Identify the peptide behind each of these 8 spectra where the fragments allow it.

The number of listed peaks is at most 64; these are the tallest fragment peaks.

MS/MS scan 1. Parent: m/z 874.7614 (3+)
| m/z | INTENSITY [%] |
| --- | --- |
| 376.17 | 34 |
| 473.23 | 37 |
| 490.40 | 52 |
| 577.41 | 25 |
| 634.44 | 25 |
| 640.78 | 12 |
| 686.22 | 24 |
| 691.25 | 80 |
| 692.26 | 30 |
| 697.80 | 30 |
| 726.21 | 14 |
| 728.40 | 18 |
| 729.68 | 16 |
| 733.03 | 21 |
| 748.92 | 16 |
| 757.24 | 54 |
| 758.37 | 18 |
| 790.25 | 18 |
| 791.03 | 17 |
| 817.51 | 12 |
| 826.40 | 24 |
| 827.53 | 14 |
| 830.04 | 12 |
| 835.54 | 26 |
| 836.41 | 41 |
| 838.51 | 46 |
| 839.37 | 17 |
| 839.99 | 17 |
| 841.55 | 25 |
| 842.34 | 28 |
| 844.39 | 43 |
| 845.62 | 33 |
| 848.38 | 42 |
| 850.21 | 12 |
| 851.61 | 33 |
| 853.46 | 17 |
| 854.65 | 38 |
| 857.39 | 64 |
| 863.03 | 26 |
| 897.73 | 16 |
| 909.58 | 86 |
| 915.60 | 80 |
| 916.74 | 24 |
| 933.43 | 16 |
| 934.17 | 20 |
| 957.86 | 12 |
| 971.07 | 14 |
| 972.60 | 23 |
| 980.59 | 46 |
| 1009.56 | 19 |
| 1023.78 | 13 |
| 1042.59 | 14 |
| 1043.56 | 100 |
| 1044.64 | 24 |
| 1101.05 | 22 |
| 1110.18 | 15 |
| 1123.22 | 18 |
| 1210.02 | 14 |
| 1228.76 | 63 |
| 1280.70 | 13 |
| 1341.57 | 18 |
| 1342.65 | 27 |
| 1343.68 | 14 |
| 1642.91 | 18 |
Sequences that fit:
1. (+229.16)-ENVNASAGAGQNN(+0.98)GQAAM(+15.99)GGSNK(+229.16) | likely
2. (+229.16)-ENVNASAGAGQNNGQ(+0.98)AAM(+15.99)GGSNK(+229.16) | long shot
3. (+229.16)-ENVNASAGAGQN(+0.98)NGQAAM(+15.99)GGSNK(+229.16) | long shot
These differ only in where the modification sits.
Peak labels (top candidate): 376.17 (y1+); 473.23 (b2+); 490.40 (y2+); 577.41 (y3+); 634.44 (y4+); 640.78 (y11++); 686.22 (b4+); 691.25 (y5+); 692.26 (y5+ 13C); 697.80 (y12++); 729.68 (b13++); 748.92 (b14-H2O++); 757.24 (b5+); 758.37 (b5+ 13C); 790.25 (y14++); 838.51 (y6+); 839.37 (y6+ 13C); 844.39 (b6+); 848.38 (b16-H2O++); 854.65 (y16++); 857.39 (b16++); 909.58 (y7+); 915.60 (b7+); 916.74 (b7+ 13C); 933.43 (y18++); 972.60 (b8+); 980.59 (y8+); 1023.78 (b20++); 1043.56 (b9+); 1044.64 (b9+ 13C); 1228.76 (b11+); 1280.70 (y11+); 1342.65 (b12+); 1343.68 (b12+ 13C); 1642.91 (b15+)

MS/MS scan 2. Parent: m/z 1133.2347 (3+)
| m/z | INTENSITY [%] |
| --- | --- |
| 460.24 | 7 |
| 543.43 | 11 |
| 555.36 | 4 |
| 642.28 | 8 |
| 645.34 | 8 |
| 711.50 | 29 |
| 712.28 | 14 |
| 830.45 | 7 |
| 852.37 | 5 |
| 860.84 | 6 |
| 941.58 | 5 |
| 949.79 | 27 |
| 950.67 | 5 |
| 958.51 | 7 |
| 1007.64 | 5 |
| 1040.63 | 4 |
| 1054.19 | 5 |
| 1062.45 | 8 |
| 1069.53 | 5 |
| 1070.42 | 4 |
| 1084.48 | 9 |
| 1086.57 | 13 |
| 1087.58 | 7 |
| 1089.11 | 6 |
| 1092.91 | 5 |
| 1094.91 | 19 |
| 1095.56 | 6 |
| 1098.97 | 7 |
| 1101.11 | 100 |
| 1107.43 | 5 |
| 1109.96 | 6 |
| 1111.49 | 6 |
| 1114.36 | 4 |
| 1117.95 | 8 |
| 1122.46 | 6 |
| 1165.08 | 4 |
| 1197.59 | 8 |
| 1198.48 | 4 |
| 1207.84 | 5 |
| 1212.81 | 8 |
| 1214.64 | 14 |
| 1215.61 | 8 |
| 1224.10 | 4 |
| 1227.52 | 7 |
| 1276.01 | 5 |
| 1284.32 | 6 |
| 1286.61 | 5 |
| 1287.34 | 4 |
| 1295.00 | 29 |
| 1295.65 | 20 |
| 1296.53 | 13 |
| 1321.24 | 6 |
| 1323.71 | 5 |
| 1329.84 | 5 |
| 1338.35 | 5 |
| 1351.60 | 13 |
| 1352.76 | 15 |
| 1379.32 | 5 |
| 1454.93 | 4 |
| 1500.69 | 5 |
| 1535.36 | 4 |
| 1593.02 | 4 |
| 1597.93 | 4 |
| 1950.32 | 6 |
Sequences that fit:
1. (+229.16)-SLIVS(+79.97)PTAELTQQQQLHQQQNAGQGGNGR | very likely
2. (+229.16)-SLIVSPT(+79.97)AELTQQQQLHQQQNAGQGGNGR | long shot
These differ only in where the modification sits.
Share of listed intensity explained: 31%
Residues whose order the peaks leave open: S1-I3, V4-S5, P6-T7, A8-L16, N21-A22, G23-Q24, G25-R29
Peak labels (top candidate): 460.24 (y5+); 543.43 (b3+); 645.34 (y7+); 711.50 (b5-H3PO4+); 830.45 (y9+); 958.51 (y10+); 1007.64 (b7+); 1069.53 (y11-NH3+); 1086.57 (y11+); 1087.58 (y11+ 13C); 1197.59 (y12-NH3+); 1198.48 (y12-NH3+ 13C); 1214.64 (y12+); 1215.61 (y12+ 13C); 1295.00 (y24++); 1329.84 (y25-H3PO4++); 1351.60 (y13+); 1379.32 (y26-H3PO4++)

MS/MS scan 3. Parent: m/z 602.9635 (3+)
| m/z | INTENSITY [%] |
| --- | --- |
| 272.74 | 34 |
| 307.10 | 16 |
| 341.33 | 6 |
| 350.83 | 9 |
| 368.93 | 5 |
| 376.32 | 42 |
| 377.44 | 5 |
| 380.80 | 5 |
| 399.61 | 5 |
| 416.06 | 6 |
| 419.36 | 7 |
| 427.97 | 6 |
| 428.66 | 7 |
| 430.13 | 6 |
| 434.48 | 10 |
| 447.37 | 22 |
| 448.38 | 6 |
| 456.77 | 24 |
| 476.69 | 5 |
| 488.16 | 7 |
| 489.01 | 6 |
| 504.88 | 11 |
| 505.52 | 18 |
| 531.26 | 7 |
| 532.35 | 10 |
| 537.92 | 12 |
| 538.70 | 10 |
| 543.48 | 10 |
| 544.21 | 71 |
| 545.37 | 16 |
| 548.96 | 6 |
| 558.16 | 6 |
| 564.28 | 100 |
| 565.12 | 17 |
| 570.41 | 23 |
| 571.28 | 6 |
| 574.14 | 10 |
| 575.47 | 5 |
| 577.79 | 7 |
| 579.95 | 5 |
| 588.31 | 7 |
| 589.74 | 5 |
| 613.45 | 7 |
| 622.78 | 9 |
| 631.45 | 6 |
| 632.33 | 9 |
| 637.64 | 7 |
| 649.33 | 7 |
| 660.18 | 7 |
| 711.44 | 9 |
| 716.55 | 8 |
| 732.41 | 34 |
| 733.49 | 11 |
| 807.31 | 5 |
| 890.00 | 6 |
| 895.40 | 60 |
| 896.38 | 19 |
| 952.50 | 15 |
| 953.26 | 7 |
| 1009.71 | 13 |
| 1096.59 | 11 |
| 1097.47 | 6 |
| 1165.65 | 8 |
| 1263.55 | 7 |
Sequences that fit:
1. (+229.16)-EEPFYGGSS(+79.97)PAK(+229.16) | very likely
Share of listed intensity explained: 55%
Residues whose order the peaks leave open: E1-E2, P3-F4
Peak labels: 272.74 (y3++); 350.83 (y5-H3PO4++); 376.32 (y1+); 377.44 (y1+ 13C); 419.36 (y6-H2O++); 447.37 (y2+); 448.38 (y2+ 13C); 456.77 (y7++); 476.69 (b6++); 488.16 (b2+); 505.52 (b7++); 544.21 (y3+); 545.37 (y3+ 13C); 548.96 (b8++); 570.41 (precursor-H3PO4+++); 613.45 (y4-H3PO4+); 711.44 (y4+); 732.41 (b4+); 733.49 (b4+ 13C); 895.40 (b5+); 896.38 (b5+ 13C); 952.50 (b6+); 1096.59 (b8+); 1097.47 (b8+ 13C); 1165.65 (b9-H3PO4+); 1263.55 (b9+)

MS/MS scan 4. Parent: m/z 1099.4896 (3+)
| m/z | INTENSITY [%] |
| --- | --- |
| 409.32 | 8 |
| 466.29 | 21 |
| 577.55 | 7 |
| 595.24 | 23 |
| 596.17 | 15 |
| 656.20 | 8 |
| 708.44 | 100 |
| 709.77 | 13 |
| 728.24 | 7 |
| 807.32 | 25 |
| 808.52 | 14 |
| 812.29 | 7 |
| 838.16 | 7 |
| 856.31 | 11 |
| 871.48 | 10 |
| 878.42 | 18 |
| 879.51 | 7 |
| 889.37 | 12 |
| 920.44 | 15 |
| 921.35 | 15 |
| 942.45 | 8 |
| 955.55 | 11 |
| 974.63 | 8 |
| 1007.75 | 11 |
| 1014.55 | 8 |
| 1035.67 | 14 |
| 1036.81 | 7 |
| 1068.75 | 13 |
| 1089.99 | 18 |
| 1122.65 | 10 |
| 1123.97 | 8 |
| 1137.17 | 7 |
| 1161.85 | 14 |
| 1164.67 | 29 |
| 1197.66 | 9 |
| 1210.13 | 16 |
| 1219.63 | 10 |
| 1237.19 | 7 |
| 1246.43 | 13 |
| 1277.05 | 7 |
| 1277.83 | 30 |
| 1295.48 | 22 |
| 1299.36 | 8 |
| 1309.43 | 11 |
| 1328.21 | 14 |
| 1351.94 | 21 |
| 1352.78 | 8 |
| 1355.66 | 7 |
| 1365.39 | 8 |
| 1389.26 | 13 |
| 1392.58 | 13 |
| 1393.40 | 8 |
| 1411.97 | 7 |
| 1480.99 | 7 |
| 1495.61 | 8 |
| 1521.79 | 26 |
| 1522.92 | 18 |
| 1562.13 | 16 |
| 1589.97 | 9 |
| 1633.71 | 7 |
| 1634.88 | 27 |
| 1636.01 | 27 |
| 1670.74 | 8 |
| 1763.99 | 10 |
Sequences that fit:
1. (+229.16)-IDDM(+15.99)SLDELDELEDS(+79.97)EDEAVLEQYR | very likely
Share of listed intensity explained: 61%
Residues whose order the peaks leave open: I1-L6, S15-E16, A19-V20, Q23-Y24
Peak labels: 466.29 (y3+); 595.24 (y4+); 708.44 (y5+); 709.77 (y11++); 807.32 (b5+ or y6+); 878.42 (y7+); 879.51 (y7+ 13C); 920.44 (b6+); 974.63 (b15-H3PO4++); 1007.75 (y8+); 1014.55 (b15-H2O++); 1035.67 (b7+); 1036.81 (b7+ 13C); 1122.65 (y9+); 1164.67 (b8+); 1210.13 (b18++); 1246.43 (b20-H3PO4++); 1277.83 (b9+); 1295.48 (b20++); 1351.94 (b21++); 1392.58 (b10+); 1393.40 (b10+ 13C); 1521.79 (b11+); 1522.92 (b11+ 13C); 1562.13 (b24++); 1634.88 (b12+); 1636.01 (b12+ 13C); 1763.99 (b13+)

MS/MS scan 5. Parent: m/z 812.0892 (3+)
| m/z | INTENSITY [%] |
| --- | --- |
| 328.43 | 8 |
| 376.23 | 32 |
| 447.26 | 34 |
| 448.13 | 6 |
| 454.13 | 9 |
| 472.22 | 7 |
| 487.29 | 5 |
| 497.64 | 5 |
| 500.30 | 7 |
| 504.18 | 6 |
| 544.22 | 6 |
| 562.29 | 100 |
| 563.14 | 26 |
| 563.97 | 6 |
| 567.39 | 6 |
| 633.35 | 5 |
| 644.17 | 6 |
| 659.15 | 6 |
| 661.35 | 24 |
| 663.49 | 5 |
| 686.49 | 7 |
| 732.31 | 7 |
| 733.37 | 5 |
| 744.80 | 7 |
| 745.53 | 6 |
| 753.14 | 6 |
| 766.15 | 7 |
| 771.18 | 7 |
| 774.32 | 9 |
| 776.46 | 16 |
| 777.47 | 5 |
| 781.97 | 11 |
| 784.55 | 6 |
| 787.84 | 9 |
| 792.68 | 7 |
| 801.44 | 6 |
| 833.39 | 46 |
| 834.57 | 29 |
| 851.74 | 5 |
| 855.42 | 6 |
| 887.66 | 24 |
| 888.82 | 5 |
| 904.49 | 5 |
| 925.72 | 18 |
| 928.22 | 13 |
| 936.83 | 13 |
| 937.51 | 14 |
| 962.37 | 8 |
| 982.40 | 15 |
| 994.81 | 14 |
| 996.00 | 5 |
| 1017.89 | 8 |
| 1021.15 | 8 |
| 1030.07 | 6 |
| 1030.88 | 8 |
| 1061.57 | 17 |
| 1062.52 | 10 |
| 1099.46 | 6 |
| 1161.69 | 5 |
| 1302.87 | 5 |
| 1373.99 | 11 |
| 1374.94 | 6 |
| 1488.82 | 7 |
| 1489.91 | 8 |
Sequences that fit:
1. AADTILFYHQGGVDIGDVDAK(+229.16) | near certain
Share of listed intensity explained: 66%
Residues whose order the peaks leave open: A1-I5, Y8-V13
Peak labels: 376.23 (y1+); 447.26 (y2+); 448.13 (y2+ 13C); 454.13 (b5-H2O+); 472.22 (b5+); 544.22 (y3-H2O+); 562.29 (y3+); 563.14 (y3+ 13C); 661.35 (y4+); 732.31 (b7+); 744.80 (b14++); 776.46 (y5+); 777.47 (y5+ 13C); 801.44 (b15++); 833.39 (y6+); 834.57 (y6+ 13C); 887.66 (b17++); 925.72 (y15++); 928.22 (b18-H2O++ or b18-NH3++); 936.83 (b18++); 982.40 (y16++); 994.81 (b19++); 1021.15 (b20-H2O++); 1061.57 (y8+); 1062.52 (y8+ 13C); 1488.82 (b14+)

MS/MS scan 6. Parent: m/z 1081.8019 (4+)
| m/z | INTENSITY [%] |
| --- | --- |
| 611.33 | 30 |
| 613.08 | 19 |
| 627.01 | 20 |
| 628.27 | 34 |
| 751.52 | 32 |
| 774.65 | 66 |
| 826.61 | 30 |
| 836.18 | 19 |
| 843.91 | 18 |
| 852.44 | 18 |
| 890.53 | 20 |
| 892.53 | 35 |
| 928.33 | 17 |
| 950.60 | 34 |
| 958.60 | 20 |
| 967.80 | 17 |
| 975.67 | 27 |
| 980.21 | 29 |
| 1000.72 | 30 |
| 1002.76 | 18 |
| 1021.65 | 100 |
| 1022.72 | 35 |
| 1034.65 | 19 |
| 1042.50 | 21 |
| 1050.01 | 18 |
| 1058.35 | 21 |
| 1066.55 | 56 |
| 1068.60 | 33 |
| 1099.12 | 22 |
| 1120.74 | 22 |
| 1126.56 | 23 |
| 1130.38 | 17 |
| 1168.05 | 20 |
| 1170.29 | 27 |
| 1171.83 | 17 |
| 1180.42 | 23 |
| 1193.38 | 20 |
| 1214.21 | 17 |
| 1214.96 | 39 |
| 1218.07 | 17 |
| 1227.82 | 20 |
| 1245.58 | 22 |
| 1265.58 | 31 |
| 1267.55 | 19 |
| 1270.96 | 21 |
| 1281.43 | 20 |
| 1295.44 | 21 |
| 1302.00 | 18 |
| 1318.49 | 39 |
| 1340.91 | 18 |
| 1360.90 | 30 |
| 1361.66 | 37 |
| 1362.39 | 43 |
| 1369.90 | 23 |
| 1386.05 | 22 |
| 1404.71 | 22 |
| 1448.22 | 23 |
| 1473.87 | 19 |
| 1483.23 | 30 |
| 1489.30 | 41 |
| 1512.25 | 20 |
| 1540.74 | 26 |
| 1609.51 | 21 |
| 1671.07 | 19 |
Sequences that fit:
1. (+229.16)-WIVQM(+15.99)VNELDMPFDTIHLIGQNVGAHVAGAAAQEFTR | very likely
Share of listed intensity explained: 30%
Residues whose order the peaks leave open: W1-V3, Q4-V6, N7-E8, L9-D10, P12-L18, G20-V23, G24-H26, G29-A31, A32-R37
Peak labels: 628.27 (b3+); 751.52 (y6+); 892.53 (y18++); 950.60 (y9+); 1002.76 (b6+); 1021.65 (y10+); 1022.72 (y10+ 13C); 1120.74 (y11+); 1214.96 (b18++); 1227.82 (b8-H2O+); 1245.58 (b8+); 1340.91 (b9-H2O+); 1360.90 (y26++); 1386.05 (y14+); 1473.87 (b10+); 1540.74 (y29++)

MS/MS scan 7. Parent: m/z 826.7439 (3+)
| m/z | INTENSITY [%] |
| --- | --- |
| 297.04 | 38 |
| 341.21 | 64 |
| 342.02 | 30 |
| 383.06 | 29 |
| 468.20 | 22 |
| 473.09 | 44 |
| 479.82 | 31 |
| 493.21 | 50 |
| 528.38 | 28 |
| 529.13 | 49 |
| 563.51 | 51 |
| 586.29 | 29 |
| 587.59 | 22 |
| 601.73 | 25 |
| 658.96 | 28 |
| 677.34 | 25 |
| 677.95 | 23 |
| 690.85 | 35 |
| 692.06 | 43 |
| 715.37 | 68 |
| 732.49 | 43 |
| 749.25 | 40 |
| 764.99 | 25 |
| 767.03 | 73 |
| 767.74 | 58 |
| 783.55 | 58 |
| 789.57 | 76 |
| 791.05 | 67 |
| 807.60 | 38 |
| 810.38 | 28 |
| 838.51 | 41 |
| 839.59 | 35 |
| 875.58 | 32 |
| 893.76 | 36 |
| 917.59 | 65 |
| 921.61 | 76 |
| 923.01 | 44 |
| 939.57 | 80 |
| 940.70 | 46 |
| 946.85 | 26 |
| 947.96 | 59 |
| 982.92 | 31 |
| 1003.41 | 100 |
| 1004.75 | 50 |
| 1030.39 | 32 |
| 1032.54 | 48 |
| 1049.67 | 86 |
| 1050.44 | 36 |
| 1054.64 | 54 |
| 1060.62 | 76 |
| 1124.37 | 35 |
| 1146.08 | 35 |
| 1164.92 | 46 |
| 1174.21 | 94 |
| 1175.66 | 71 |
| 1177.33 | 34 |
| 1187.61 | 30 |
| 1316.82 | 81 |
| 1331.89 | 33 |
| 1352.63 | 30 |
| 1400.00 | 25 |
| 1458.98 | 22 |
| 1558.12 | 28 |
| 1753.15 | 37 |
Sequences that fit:
1. (+229.16)-GYM(+15.99)GIATDFDLQGDYILQVN | near certain
Share of listed intensity explained: 28%
Residues whose order the peaks leave open: G1-A6, G13-Y15, L17-Q18, V19-N20
Peak labels: 586.29 (y5+); 601.73 (b9++); 658.96 (b10++); 715.37 (b11++); 838.51 (b6+); 921.61 (y8+); 939.57 (b7+); 940.70 (b7+ 13C); 946.85 (b15++); 1003.41 (b16++); 1049.67 (y9+); 1054.64 (b8+); 1124.37 (b18++); 1164.92 (b19-H2O++); 1316.82 (b10+)

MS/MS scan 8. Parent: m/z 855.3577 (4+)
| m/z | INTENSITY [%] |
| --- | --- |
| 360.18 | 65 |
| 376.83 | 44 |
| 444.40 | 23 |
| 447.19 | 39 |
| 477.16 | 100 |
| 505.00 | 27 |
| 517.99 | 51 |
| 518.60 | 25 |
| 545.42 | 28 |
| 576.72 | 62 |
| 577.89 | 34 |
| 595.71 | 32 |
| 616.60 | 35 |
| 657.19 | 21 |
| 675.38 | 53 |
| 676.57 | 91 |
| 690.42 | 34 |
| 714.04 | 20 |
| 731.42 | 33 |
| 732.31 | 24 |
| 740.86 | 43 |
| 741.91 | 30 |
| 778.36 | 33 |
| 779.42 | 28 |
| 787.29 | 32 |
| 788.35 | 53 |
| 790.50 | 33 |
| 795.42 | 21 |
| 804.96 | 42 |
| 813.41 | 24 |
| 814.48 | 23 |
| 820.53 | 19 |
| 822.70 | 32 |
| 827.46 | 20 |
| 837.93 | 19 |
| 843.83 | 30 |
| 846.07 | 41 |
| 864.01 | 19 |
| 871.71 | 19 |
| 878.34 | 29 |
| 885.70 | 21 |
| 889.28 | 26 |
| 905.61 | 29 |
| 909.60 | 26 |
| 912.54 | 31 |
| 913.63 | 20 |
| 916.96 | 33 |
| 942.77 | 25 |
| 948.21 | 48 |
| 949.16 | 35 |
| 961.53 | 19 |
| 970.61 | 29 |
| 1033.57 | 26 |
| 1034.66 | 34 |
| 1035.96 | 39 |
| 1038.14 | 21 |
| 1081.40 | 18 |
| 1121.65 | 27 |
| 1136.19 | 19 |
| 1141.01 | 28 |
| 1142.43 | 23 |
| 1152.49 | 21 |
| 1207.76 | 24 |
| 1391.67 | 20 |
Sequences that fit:
1. (+229.16)-DVTADGPGS(+79.97)ENGDAGAAGSTN(+0.98)GSSDNQSAASGQR | toss-up
2. (+229.16)-DVTADGPGS(+79.97)EN(+0.98)GDAGAAGSTNGSSDNQSAASGQR | long shot
3. (+229.16)-DVTADGPGS(+79.97)ENGDAGAAGSTNGSSDN(+0.98)QSAASGQR | long shot
4. (+229.16)-DVTADGPGS(+79.97)ENGDAGAAGSTNGSSDNQ(+0.98)SAASGQR | long shot
Peak labels (top candidate): 360.18 (y3+); 444.40 (b2+); 447.19 (y4+); 545.42 (b3+); 690.42 (y14++); 731.42 (b5+); 740.86 (y15++); 788.35 (b6+); 912.54 (y20++); 948.21 (y21++); 1033.57 (y10+); 1141.01 (b23-H2O++); 1207.76 (y12+); 1391.67 (b12-H2O+)

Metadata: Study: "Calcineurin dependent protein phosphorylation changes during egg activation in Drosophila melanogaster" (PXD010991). organism=Drosophila melanogaster. The study examines how the calcium-activated phosphatase calcineurin regulates protein phosphorylation and abundance during egg stimulation in Drosophila. Mature oocytes and activated unfertilized eggs from control females and from females with germline calcineurin perturbation (CanB2 knockdown or constitutively active CnA) were compared by TMT10plex-labelled global proteomics and TiO2-enriched phosphoproteomics. Experimental condition: material: mature oocytes and activated unfertilized eggs (mixed in TMT set); extract: global proteome (high-pH reversed-phase fractions combined); mixed conditions: control and calcineurin-perturbed germline, oocyte and activated egg. Digestion: trypsin. Recorded on Orbitrap Fusion. Fragments were measured at unit resolution, so match them within 0.5 m/z.